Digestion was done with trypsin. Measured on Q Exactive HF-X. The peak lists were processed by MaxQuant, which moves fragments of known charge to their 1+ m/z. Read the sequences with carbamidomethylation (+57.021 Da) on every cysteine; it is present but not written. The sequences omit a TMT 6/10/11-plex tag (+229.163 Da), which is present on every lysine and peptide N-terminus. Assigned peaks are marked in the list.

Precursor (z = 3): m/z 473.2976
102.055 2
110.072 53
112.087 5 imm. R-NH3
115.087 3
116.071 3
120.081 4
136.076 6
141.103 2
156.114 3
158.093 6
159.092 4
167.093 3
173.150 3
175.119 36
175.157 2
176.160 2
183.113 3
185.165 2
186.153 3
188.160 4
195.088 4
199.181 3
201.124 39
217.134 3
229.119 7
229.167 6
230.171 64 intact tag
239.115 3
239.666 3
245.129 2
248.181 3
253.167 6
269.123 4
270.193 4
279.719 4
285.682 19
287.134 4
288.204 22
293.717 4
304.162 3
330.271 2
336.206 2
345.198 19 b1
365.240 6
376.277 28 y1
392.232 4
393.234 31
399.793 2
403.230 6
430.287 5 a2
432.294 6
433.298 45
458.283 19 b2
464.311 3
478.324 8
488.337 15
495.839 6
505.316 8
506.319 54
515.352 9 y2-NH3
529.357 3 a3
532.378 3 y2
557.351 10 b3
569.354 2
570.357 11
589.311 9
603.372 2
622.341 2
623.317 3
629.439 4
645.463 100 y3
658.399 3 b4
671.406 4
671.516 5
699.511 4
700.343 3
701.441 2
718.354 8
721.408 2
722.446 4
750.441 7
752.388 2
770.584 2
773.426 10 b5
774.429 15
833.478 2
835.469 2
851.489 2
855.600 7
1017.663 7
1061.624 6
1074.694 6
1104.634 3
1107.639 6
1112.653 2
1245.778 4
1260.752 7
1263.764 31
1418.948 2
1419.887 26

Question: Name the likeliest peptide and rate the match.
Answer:
* DLVTDLRK: confident, 99%

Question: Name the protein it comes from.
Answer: D-glucuronyl C5-epimerase (GLCE, O94923), residues 353 to 360.

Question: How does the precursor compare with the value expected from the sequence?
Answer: Theory gives m/z 473.2975; the error is then +0.3 ppm.